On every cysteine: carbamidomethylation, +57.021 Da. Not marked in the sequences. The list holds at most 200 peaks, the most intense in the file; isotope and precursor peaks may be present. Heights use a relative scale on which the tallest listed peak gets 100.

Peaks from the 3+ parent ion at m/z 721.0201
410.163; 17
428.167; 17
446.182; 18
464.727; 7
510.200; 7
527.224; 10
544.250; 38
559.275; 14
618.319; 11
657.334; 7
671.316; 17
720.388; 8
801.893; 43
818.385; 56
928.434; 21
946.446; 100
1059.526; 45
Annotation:
* 671.316 = y5
* 818.385 = y6 +F
* 946.446 = y7 +Q
* 1059.526 = y8 +I
* 801.893 = y13(2+)
* 446.182 = b5
* 559.275 = b6 +I
* 928.434 = y7-18
* 464.727 = y7-18(2+)
* 544.250 = int(PGFNQ)
* 657.334 = int(PGFNQI)
Putative peptide: EGTSAIPGFNQIQFEGFYR (confidence 90%)
Elemental formula: C99H141N25O30 | Error: +5.0 ppm | Cleavages seen: 6 of 18 | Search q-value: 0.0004 | Residues whose order the peaks leave open: E1-A5, P7-Q11, E15-R19

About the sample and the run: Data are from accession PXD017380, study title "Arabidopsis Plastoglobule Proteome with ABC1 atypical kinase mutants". Species: Arabidopsis thaliana. Conditions of this sample: strain: Col-0; time: 2.5 weeks growth; medium: soil, 16 hour photoperiod. Peptides were produced with trypsin as the protease. Spectra from Q Exactive.